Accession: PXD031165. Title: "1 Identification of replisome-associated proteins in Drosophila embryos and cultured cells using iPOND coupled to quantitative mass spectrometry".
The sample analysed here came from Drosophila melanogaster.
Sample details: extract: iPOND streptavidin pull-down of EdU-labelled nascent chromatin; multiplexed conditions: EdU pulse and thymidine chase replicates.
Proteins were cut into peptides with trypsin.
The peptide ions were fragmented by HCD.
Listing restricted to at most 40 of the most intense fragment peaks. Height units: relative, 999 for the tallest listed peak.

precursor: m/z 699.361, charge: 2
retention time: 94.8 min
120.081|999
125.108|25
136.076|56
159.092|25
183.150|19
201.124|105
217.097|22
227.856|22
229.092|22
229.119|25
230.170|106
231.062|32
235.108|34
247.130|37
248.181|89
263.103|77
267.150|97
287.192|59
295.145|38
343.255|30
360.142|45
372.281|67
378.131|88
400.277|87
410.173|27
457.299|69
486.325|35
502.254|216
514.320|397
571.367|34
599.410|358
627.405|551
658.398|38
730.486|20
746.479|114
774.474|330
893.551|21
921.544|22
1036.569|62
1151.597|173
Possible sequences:
- [TMT6plex]-GIGGIFFDDID | confident, 99%
PTMs: a TMT 6/10/11-plex tag on the N-terminus | Share of listed intensity explained: 84% | Cleavages seen: 9 of 10 | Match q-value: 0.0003 | From protein: Oxygen-dependent coproporphyrinogen-III oxidase (Coprox, Q9V3D2) | Stretches of unproven order: I10-D11
Assigned peaks:
120.081|999 imm. F
125.108|25 n/a
136.076|56 n/a
159.092|25 n/a
183.150|19 n/a
201.124|105 n/a
217.097|22 n/a
227.856|22 n/a
229.092|22 n/a
229.119|25 y2-H2O+
230.170|106 cleaved tag
231.062|32 DD internal
235.108|34 FD-CO internal
247.130|37 y2+
248.181|89 n/a
263.103|77 FD internal
267.150|97 FF-CO internal
287.192|59 b1+
295.145|38 FF internal
343.255|30 n/a
360.142|45 n/a
372.281|67 a2+
378.131|88 FDD internal
400.277|87 b2+
410.173|27 FFD internal
457.299|69 b3+
486.325|35 a4+
502.254|216 n/a
514.320|397 b4+
571.367|34 n/a
599.410|358 a5+
627.405|551 b5+
658.398|38 n/a
730.486|20 n/a
746.479|114 a6+
774.474|330 b6+
893.551|21 a7+
921.544|22 b7+
1036.569|62 b8+
1151.597|173 b9+